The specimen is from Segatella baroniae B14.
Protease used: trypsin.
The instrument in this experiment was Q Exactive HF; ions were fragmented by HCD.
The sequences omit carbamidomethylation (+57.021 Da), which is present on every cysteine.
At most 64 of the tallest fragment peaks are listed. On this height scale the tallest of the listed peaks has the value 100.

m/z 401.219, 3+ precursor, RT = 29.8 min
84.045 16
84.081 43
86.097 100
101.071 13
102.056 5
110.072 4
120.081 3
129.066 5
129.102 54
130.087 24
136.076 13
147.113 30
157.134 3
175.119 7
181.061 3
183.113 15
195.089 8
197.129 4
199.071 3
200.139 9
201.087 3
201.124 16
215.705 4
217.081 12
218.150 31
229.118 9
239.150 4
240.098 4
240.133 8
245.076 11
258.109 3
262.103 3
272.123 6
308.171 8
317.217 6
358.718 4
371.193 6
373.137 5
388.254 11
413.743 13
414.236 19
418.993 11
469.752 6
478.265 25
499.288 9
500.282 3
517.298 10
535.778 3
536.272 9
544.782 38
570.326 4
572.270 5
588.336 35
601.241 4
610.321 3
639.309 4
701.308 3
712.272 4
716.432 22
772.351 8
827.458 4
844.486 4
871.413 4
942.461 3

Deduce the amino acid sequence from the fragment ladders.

The precursor appears at m/z 401.219 with charge 3+; its neutral mass is 1200.635 Da.

Here is the y series, read from the C-terminus and starting from water plus a proton (19.018):
y1 147.113: +128.095 = K
y2 218.150: +71.037 = A
y3 317.217: +99.067 = V
y4 388.254: +71.037 = A
y5 517.298: +129.044 = E
y6 588.336: +71.038 = A
y7 716.432: +128.096 = K
y8 844.486: +128.054 = Q
Subtracting the last y ion from MH+: 357.16 = a gap of unknown composition

Result: {357.16}QKAEAVAK, incomplete where a mass is shown.

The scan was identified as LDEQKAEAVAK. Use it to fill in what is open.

LDE accounts for the 357.16 gap (calc. 357.154).
Calculated mass 1200.635 Da; observed 1200.635 Da.

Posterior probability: 99%
Peak assignments:
* 147.11 = y1
* 218.15 = y2
* 317.22 = y3
* 388.25 = y4
* 517.30 = y5
* 588.34 = y6
* 716.43 = y7
* 358.72 = y7 2+
* 844.49 = y8
* 544.78 = y10 2+
* 229.12 = b2
* 129.10 = y1-H2O
* 130.09 = y1-NH3
* 200.14 = y2-H2O
* 499.29 = y5-H2O
* 570.33 = y6-H2O
* 827.46 = y8-NH3
* 413.74 = y8-H2O 2+
* 414.24 = y8-NH3 2+
* 478.27 = y9-H2O 2+
* 535.78 = y10-H2O 2+
* 536.27 = y10-NH3 2+
* 201.12 = a2
* 201.09 = AE internal
* 217.08 = DE-CO internal
* 240.10 = EQ-H2O internal
* 245.08 = DE internal
* 258.11 = EQ internal
* 272.12 = AEA internal
* 371.19 = AEAV internal
* 373.14 = DEQ internal
* 84.05 = Imm-E-H2O
* 84.08 = Imm-K-NH3
* 86.10 = Imm-L/I
* 101.07 = Imm-Q
* 102.06 = Imm-E